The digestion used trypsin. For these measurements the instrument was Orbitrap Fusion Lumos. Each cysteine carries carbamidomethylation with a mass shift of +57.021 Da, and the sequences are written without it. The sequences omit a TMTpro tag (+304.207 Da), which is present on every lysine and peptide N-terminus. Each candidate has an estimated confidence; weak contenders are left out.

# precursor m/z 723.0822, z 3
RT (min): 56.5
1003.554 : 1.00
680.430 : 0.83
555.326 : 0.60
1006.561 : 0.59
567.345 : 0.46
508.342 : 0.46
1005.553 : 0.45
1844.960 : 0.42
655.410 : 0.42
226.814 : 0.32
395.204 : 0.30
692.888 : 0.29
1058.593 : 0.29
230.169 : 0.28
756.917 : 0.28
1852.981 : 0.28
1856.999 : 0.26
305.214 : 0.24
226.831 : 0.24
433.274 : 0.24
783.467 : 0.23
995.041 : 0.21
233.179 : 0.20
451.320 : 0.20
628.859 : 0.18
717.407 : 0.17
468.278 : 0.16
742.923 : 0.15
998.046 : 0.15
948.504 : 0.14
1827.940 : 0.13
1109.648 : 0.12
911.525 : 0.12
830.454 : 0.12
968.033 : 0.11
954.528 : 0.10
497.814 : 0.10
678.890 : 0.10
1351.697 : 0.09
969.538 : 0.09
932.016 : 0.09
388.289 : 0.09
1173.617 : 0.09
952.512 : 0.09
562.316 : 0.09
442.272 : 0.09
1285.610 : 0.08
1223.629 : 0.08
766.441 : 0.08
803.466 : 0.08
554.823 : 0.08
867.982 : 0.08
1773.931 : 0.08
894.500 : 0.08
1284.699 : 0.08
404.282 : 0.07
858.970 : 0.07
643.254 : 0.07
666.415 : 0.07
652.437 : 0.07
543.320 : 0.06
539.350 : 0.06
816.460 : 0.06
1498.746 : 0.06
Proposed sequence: QEKDFQQFGK, almost certain
Modifications: only the fixed ones
Molecular formula: C80[13C]21H158N18[15N]6O27
Explained intensity: 36%
Bond coverage: 9 of 9
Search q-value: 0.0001
Neutral mass: 2166.225 Da
Stretches of unproven order: none
Peaks accounted for:
1003.554 : 1.00 (n/a)
680.430 : 0.83 (n/a)
555.326 : 0.60 (b(4)^2)
1006.561 : 0.59 (n/a)
567.345 : 0.46 (n/a)
508.342 : 0.46 (y(2))
1005.553 : 0.45 (n/a)
1844.960 : 0.42 (n/a)
655.410 : 0.42 (y(3))
226.814 : 0.32 (n/a)
395.204 : 0.30 (n/a)
692.888 : 0.29 (b(6)^2)
1058.593 : 0.29 (y(6))
230.169 : 0.28 (n/a)
756.917 : 0.28 (b(7)^2)
1852.981 : 0.28 (n/a)
1856.999 : 0.26 (n/a)
305.214 : 0.24 (whole tag)
226.831 : 0.24 (n/a)
433.274 : 0.24 (b(1))
783.467 : 0.23 (y(4))
995.041 : 0.21 (n/a)
233.179 : 0.20 (n/a)
451.320 : 0.20 (y(1))
628.859 : 0.18 (b(5)^2)
717.407 : 0.17 (p-NH3^3)
468.278 : 0.16 (n/a)
742.923 : 0.15 (n/a)
998.046 : 0.15 (n/a)
948.504 : 0.14 (n/a)
1827.940 : 0.13 (n/a)
1109.648 : 0.12 (b(4))
911.525 : 0.12 (y(5))
830.454 : 0.12 (b(8)^2)
968.033 : 0.11 (n/a)
954.528 : 0.10 (n/a)
497.814 : 0.10 (b(3)^2)
678.890 : 0.10 (n/a)
1351.697 : 0.09 (n/a)
969.538 : 0.09 (n/a)
932.016 : 0.09 (n/a)
388.289 : 0.09 (n/a)
1173.617 : 0.09 (y(7))
952.512 : 0.09 (n/a)
562.316 : 0.09 (b(2))
442.272 : 0.09 (n/a)
1285.610 : 0.08 (n/a)
1223.629 : 0.08 (n/a)
766.441 : 0.08 (y(4)-NH3)
803.466 : 0.08 (y(8)^2)
554.823 : 0.08 (n/a)
867.982 : 0.08 (y(9)^2)
1773.931 : 0.08 (n/a)
894.500 : 0.08 (y(5)-NH3)
1284.699 : 0.08 (n/a)
404.282 : 0.07 (n/a)
858.970 : 0.07 (b(9)^2)
643.254 : 0.07 (n/a)
666.415 : 0.07 (n/a)
652.437 : 0.07 (n/a)
543.320 : 0.06 (n/a)
539.350 : 0.06 (n/a)
816.460 : 0.06 (n/a)
1498.746 : 0.06 (n/a)